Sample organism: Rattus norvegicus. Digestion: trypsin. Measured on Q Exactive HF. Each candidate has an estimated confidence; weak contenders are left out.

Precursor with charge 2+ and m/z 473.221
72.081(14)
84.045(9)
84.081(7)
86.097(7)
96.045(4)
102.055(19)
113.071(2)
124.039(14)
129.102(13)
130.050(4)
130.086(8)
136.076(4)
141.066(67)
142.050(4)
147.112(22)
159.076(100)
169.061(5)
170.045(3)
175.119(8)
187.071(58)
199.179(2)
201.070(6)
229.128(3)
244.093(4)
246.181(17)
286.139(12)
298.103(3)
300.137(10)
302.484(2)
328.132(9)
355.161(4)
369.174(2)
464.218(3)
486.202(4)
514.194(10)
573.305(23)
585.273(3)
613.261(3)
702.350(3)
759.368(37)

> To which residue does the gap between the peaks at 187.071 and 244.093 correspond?
Gap 57.022: glycine (G), residue mass 57.021.

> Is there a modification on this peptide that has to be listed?
Yes, the peptide carries N-ethylmaleimide on C6.

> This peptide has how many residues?
A total of 8 residues.

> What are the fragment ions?
mz,ion
147.112,y1
246.181,y2
573.305,y4
702.350,y5
759.368,y6
187.071,b2
244.093,b3
129.102,y1-H2O
130.086,y1-NH3
169.061,b2-H2O
159.076,a2
464.218,parent-H2O^2
286.139,int(GEV)
300.137,int(VC(nem)-CO)
328.132,int(VC(nem))
514.194,int(GEVC(nem))
72.081,imm V
84.045,imm E-H2O
84.081,imm K-NH3
102.055,imm E

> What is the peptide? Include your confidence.
GEGEVC(nem)VK, 98%